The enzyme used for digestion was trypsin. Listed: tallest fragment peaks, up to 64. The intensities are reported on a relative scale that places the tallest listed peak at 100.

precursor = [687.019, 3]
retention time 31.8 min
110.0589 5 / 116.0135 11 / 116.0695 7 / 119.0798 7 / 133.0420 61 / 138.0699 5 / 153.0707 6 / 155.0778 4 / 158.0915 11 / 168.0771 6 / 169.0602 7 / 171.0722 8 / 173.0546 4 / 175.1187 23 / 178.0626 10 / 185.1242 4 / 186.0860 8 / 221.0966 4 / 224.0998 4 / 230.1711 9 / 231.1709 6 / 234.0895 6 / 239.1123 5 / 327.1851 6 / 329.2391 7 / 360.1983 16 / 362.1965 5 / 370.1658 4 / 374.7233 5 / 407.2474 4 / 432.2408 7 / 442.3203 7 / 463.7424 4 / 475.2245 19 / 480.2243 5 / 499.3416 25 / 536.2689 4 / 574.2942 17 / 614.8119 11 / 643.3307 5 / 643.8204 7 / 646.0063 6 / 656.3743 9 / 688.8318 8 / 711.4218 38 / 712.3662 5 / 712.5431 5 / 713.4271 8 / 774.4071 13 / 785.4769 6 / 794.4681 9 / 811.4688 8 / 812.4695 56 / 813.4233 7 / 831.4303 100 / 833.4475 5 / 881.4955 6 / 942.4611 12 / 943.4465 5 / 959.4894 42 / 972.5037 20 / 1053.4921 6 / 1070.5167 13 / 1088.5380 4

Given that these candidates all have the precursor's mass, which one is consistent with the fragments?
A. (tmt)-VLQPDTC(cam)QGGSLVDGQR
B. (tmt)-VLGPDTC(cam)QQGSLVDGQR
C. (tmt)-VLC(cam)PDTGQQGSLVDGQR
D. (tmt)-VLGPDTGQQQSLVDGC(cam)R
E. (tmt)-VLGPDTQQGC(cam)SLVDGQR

Choice B, (tmt)-VLGPDTC(cam)QQGSLVDGQR.

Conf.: secure, 99%
Fragment ions: y8 831.43; immonium C(cam) 133.04; b6 812.47; y9 959.49; b5 711.42; b3 499.34; y1 175.12; b7 972.50; y4 475.22; y5 574.29; y3 360.20; y10-17 1070.52; y7 774.41; y9-17 942.46; y1-17 158.09; whole tag 230.17; int(QG) 186.09; y8-18 813.42; b2 442.32; b1 329.24; int(DG) 173.05